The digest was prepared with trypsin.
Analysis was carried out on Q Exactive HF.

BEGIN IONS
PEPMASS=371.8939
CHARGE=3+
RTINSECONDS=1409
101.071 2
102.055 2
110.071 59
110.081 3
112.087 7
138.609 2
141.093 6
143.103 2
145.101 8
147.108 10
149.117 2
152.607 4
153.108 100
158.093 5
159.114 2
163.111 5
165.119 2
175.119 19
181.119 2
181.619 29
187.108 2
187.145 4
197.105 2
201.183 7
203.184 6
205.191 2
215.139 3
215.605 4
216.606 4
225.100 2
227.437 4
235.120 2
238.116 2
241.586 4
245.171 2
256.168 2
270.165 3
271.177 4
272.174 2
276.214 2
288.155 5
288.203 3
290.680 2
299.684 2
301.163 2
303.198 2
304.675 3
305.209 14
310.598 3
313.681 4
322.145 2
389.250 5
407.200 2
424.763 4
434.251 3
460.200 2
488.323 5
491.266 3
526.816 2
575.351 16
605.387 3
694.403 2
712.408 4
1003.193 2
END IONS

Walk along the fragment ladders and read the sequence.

The 3+ precursor at m/z 371.8939 corresponds to a neutral mass of 1112.660 Da.

With water plus a proton (19.018) as the starting point, the y ladder from the C-terminus reads:
y1 175.119: +156.101 = R
y2 288.203: +113.084 = L/I
y3 389.250: +101.047 = T
y4 488.323: +99.073 = V
y5 575.351: +87.028 = S
y6 712.408: +137.057 = H
Delta (MH+ - last y): 401.26 = P with the terminal +304.21

Sequence matched: (+304.21)-PHSVTLR (theoretical mass 1112.661 Da). Telling L from I takes more than these masses.

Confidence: 99%
Peak identities: {"175.119": "y_1", "288.203": "y_2", "389.250": "y_3", "488.323": "y_4", "575.351": "y_5", "712.408": "y_6", "270.165": "b_2(2+)", "313.681": "b_3(2+)", "158.093": "y_1-NH3", "271.177": "y_2-NH3", "694.403": "y_6-H2O", "304.675": "b_3-H2O(2+)", "288.155": "int SVT", "110.071": "imm(H)", "112.087": "imm(R-NH3)"}